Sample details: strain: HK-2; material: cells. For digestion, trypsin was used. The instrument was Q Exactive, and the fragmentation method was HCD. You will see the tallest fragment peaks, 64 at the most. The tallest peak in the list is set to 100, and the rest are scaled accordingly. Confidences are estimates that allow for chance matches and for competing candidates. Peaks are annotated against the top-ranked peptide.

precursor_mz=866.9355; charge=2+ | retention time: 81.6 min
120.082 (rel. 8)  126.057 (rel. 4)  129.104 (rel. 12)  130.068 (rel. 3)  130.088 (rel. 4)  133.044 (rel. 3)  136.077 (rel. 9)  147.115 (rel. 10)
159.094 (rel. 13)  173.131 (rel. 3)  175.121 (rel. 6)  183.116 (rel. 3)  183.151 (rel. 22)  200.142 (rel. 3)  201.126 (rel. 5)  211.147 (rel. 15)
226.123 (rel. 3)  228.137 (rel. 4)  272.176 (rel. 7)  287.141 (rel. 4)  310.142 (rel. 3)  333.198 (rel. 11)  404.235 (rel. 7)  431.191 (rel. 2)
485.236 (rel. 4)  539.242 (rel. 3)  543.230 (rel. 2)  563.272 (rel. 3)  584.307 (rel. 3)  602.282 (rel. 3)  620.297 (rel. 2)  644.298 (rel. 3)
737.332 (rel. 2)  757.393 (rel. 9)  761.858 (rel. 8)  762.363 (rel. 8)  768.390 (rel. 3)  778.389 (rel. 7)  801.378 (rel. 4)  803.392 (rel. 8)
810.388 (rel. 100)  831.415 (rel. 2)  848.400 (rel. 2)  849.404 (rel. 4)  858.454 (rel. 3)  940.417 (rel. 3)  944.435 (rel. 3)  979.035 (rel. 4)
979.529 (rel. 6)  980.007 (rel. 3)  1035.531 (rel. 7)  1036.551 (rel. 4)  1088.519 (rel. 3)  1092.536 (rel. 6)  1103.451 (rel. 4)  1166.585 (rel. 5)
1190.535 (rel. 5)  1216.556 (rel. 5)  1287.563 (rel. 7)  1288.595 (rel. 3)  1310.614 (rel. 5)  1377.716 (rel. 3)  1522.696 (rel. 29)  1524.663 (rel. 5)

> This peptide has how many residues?
It contains 16 residues.

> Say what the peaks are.
y1 +K 147.115
y2 +W 333.198
y3 +A 404.235
y6 +TC(cam)I 778.389
y9 +GSI 1035.531
y10 +M 1166.585
y12 +GS 1310.614
y14 +PD 1522.696
y14++ 761.858
y15++ +P 810.388
b2 +IP 211.147
b12 1216.556
y1-H2O 129.104
y1-NH3 130.088
y15-H2O++ 801.378
b8-H2O 737.332
a2 183.151
int SI-CO 173.131
int SI-H2O 183.116
int SI 201.126
int PPD 310.142
imm C(cam) 133.044
imm W 159.094
y14++ M+1 762.363

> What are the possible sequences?
* IPPDGSMGSITC(cam)IAWK 0.99